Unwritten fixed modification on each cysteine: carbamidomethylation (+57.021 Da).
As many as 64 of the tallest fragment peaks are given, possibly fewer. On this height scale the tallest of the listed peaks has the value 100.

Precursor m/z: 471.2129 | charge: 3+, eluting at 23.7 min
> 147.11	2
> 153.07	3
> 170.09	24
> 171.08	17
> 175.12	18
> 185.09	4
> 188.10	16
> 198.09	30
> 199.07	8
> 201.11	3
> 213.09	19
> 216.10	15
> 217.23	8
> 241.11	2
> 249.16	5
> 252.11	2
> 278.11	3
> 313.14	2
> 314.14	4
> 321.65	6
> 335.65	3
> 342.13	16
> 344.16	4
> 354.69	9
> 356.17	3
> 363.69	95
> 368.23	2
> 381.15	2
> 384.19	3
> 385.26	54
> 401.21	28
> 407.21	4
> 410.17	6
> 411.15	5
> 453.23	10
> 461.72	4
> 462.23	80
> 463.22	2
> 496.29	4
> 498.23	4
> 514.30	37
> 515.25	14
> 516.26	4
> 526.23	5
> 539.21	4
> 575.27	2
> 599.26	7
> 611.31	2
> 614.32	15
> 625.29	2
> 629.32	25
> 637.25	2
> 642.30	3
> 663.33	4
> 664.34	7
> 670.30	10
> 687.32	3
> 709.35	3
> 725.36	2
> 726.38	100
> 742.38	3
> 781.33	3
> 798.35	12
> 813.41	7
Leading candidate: NEPEESPDIPER - low; or NEPEEPSDIPER - very low
Measured neutral mass: 1410.617 Da
Matched peaks, taking the likeliest candidate:
- 175.12: y1
- 401.21: y3
- 201.11: y3^2+
- 514.30: y4
- 629.32: y5
- 726.38: y6
- 363.69: y6^2+
- 813.41: y7
- 407.21: y7^2+
- 384.19: y3-NH3
- 496.29: y4-H2O
- 611.31: y5-H2O
- 709.35: y6-NH3
- 354.69: y6-H2O^2+
- 216.10: a2
- 185.09: SP internal
- 213.09: PD internal
- 314.14: ESP internal

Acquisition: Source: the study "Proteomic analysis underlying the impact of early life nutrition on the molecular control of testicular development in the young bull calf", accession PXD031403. The sample was sourced from Bos taurus. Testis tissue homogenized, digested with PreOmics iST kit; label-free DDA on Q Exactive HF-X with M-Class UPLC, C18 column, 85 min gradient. The sample: material: testes parenchyma. Protease for the digest: trypsin. Fragmentation: HCD.